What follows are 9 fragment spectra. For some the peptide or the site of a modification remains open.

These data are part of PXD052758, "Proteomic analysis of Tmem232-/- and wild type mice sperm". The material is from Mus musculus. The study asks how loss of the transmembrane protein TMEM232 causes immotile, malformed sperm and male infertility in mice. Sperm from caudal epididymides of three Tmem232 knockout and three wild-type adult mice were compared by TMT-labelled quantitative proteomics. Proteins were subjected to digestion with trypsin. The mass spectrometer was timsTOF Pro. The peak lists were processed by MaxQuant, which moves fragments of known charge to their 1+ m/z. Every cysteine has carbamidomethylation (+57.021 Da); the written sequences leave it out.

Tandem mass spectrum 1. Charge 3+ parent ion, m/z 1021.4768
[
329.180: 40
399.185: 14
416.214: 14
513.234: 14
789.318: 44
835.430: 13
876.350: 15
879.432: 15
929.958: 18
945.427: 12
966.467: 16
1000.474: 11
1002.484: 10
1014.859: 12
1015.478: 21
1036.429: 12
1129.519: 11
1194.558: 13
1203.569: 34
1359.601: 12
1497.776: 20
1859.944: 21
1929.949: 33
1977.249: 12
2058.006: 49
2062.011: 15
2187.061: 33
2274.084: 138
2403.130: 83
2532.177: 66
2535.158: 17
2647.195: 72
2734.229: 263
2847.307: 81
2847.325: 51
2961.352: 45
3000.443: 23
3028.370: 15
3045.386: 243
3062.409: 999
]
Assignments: 329.180 [b3]; 399.185 [b4-NH3]; 416.214 [b4]; 513.234 [b5-H2O]; 789.318 [b7]; 835.430 [y7]; 876.350 [b8]; 879.432 [y15++]; 929.958 [y16++]; 1015.478 [p-H2O+++]; 1497.776 [y13]; 1929.949 [y17]; 2058.006 [y18]; 2187.061 [y19]; 2274.084 [y20]; 2403.130 [y21]; 2532.177 [y22]; 2647.195 [y23]; 2734.229 [y24]; 2847.307 [y25]; 2961.352 [y26]; 3062.409 [p]
Assignment: TNISDEESEQATEMLVHNAQNLM(+15.99)QSVK, almost certain, 98%
Modified residues: oxidation on M23; Error: +3.8 ppm; Residues the ladder does not order: E13-M14, L15-Q20, N21-K27

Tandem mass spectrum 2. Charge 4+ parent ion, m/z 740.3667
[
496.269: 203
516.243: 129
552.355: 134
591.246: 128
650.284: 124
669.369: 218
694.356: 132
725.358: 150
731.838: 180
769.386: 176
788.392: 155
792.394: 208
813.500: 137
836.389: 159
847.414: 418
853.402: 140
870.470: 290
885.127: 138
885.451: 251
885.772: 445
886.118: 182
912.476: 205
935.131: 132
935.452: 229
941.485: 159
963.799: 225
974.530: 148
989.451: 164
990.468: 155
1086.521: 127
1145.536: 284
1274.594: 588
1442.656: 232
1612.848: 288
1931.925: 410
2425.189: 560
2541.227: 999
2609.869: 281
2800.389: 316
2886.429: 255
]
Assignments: 516.243 [b5-H2O]; 836.389 [y13-NH3++]; 847.414 [y21+++]; 885.127 [y22+++]; 989.451 [y7]; 1145.536 [y9]; 1274.594 [y10]; 1442.656 [y11-H2O]; 2425.189 [y20]; 2541.227 [b22-H2O]; 2800.389 [y23]
Assignment: ASFLDGRPLALEDIWEGVHECYKPR, highly likely, 90%
Modified residues: only the fixed ones; Error: -4.0 ppm; Residues the ladder does not order: A1-S2, G6-W15, G17-V18, H19-R25

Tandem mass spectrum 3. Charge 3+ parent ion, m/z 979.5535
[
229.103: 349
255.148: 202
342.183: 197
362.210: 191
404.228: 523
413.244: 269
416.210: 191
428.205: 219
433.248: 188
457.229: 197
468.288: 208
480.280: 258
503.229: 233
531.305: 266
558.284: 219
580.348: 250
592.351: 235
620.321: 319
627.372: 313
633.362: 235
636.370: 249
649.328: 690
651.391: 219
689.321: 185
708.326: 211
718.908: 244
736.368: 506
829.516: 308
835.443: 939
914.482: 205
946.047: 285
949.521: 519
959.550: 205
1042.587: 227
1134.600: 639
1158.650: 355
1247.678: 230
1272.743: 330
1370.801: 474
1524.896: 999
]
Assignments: 342.183 [internal LPM]; 404.228 [y3]; 627.372 [b11-H2O++]; 636.370 [b11++]; 649.328 [y6]; 736.368 [y7]; 835.443 [y8]; 1042.587 [b18-H2O++]; 1134.600 [y10]; 1158.650 [b10]; 1247.678 [y11]; 1370.801 [b12]; 1524.896 [b14-H2O]
Assignment: KLPMIDFIVTLVATFLWLVSSSAWAK, highly likely, 90%
Modified residues: none; Error: +3.4 ppm; Residues the ladder does not order: K1-T10, A13-F15, W17-L18, S21-A23, W24-K26

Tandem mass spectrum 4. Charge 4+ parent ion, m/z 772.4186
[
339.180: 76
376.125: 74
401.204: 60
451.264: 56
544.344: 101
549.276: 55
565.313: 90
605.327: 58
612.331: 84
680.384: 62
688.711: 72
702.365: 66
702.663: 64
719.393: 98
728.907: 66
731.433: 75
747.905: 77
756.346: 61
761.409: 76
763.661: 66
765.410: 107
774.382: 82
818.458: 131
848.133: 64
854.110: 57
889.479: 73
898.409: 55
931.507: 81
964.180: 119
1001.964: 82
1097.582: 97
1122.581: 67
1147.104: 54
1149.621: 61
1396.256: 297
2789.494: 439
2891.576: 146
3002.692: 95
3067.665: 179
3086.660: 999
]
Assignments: 401.204 [internal SVVD]; 731.433 [y7]; 818.458 [y8]; 964.180 [y27+++]; 1097.582 [y20++]; 1122.581 [y11-NH3]; 1147.104 [y21++]; 2789.494 [y26]; 3086.660 [p]
Assignment: VPTPNVSVVDLTCRLAKPASYSAITEAVK, about even, 60%

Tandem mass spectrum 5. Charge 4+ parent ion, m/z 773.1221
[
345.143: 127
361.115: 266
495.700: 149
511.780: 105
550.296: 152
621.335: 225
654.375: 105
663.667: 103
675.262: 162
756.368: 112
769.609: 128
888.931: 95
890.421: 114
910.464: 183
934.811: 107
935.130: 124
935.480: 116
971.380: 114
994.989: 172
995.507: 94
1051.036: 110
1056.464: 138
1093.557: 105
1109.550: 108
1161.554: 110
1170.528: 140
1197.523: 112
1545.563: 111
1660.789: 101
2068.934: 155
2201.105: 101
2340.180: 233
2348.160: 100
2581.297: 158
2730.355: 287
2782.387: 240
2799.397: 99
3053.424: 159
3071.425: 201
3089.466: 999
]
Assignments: 361.115 [b3]; 511.780 [y9++]; 550.296 [y5]; 621.335 [y6]; 910.464 [y24+++]; 971.380 [b8-H2O]; 1051.036 [y19++]; 1660.789 [y15]; 2782.387 [y25-H2O]; 3089.466 [p]
Assignment: CEAFGWHTIIVDGHSVEELCKAFGQAK, about even, 60%

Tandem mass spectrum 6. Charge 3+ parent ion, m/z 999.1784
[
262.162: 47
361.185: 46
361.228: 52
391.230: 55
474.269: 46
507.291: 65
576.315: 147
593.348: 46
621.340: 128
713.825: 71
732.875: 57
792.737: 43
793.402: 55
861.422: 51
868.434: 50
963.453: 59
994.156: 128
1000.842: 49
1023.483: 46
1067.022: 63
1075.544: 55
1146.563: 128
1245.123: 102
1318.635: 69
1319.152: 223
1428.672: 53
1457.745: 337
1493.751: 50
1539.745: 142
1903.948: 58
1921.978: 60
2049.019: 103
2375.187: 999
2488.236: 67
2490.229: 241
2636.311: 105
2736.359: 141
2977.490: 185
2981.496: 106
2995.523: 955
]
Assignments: 361.185 [internal VFN]; 391.230 [y3]; 474.269 [internal LVFN]; 507.291 [b4]; 593.348 [a5]; 621.340 [b5]; 868.434 [y14++]; 1067.022 [y18-NH3++]; 1075.544 [y18++]; 1245.123 [y21++]; 1318.635 [y22++]; 2049.019 [y17]; 2375.187 [y20]; 2636.311 [y22]; 2995.523 [p]
Assignment: FLVFNPQTAELLCHHQVEIAQEFPK, highly likely, 90%
Modified residues: only the fixed ones; Error: +2.4 ppm; Residues the ladder does not order: F1-V3, P6-Q7, A9-L11, L12-E22, F23-K25

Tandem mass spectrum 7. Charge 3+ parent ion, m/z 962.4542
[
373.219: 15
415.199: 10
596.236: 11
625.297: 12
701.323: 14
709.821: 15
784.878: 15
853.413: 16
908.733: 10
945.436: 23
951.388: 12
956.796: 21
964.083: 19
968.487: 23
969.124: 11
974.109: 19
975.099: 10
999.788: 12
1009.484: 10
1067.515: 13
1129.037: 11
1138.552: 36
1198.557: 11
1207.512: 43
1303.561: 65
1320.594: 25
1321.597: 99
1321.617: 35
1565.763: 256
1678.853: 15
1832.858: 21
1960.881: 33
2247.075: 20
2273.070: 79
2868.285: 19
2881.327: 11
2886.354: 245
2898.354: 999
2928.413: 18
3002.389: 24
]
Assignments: 373.219 [y3]; 945.436 [b19++]; 951.388 [b9]; 1207.512 [b11]; 1303.561 [b12-NH3]; 1320.594 [b12]; 1565.763 [y17]; 1678.853 [y18]; 1960.881 [b20]; 2247.075 [y23]
Assignment: SNHADNPTNQQLPPSSGGSAPSPSPSPTR, highly likely, 90%
Modified residues: none; Error: +2.5 ppm; Residues the ladder does not order: S1-N6, P7-N9, P13-S19, P21-S26, P27-R29

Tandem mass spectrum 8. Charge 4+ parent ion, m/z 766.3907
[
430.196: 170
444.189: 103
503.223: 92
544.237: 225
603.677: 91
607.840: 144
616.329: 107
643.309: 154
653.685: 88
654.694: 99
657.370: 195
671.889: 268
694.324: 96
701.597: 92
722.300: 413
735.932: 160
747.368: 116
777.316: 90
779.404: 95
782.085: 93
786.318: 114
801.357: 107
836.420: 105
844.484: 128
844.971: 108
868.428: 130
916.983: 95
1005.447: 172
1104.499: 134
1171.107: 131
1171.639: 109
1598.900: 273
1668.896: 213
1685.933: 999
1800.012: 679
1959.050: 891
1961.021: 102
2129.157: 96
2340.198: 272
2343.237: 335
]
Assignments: 430.196 [internal VDSQ]; 444.189 [b4-H2O]; 643.309 [internal PYPDAV]; 653.685 [y16+++]; 657.370 [y5-NH3]; 671.889 [y11++]; 735.932 [y12++]; 801.357 [b7-H2O]; 1005.447 [b9]; 1104.499 [b10]; 1171.107 [y20++]; 1598.900 [y13]; 1668.896 [y14-NH3]; 1685.933 [y14]; 1959.050 [y16]; 2129.157 [y18]
Assignment: SITCPYPDAVCISQQVELIVDSQRRK, highly likely, 90%
Modified residues: only the fixed ones; Error: +0.4 ppm; Residues the ladder does not order: S1-Y6, P7-D8, C11-I12, V16-K26

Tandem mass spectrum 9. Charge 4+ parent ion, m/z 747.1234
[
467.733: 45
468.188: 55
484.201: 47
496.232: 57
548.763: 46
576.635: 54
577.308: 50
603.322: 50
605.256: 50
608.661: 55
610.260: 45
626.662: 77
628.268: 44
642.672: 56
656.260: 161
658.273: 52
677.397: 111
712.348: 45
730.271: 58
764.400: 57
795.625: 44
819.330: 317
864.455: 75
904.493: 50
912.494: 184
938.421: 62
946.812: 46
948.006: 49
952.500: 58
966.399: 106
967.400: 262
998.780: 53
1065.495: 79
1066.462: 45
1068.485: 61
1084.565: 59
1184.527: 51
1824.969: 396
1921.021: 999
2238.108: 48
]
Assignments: 608.661 [y15+++]; 628.268 [a5]; 656.260 [b5]; 677.397 [y5]; 819.330 [b6]; 912.494 [y15++]; 952.500 [y16-NH3++]; 966.399 [b7]; 1921.021 [y16]
Assignment: VHCCVYFVPPTGHCLRPLDIEFLR, highly likely, 90%
Modified residues: only the fixed ones; Error: +1.1 ppm; Residues the ladder does not order: V1-V5, P10-D19, I20-R24